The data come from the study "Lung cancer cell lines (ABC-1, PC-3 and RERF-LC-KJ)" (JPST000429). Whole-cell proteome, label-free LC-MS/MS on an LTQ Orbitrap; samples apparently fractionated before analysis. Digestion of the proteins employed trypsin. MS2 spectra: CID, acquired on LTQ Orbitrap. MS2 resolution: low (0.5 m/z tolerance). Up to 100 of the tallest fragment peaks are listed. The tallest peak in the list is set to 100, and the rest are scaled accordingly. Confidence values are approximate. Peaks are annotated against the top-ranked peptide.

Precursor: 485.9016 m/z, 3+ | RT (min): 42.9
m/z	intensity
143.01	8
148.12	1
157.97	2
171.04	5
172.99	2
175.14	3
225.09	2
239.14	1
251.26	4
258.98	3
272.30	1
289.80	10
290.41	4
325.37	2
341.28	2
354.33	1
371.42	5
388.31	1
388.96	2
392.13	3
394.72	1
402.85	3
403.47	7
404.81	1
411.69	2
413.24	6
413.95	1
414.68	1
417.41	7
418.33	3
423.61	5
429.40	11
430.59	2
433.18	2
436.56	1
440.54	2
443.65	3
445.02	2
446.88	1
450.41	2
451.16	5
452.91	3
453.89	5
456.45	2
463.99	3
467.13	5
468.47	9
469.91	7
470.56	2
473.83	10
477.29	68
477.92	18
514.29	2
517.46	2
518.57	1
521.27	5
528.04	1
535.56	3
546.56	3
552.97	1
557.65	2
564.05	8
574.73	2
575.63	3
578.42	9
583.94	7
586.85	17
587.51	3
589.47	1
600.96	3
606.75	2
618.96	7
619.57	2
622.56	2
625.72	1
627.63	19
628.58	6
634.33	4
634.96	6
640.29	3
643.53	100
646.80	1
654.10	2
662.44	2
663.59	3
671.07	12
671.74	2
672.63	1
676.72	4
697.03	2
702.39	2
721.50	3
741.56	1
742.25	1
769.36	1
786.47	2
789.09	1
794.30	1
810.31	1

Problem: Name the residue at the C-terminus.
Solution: Arginine (R).

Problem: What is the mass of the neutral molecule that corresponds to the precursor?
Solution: With 1.00728 as the proton mass, (m/z − 1.00728) × 3 = 1454.683 Da.

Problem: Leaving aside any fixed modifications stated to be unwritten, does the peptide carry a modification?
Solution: Modifications to report: none.

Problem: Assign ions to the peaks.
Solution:
m/z 175.14: y1
m/z 521.27: y8^2
m/z 586.85: y9^2
m/z 643.53: y10^2
m/z 429.40: y10^3
m/z 171.04: b2

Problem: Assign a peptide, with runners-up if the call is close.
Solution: GLIMHEEENLDR - confident

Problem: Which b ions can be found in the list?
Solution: b2.

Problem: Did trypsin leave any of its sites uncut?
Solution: Missed sites: 0.

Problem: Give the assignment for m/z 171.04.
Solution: m/z 171.04 represents b2, namely the first 2 residues (GL), charge 1+.

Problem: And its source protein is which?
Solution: Nesprin-2 (SYNE2, Q8WXH0), residues 5511 to 5522.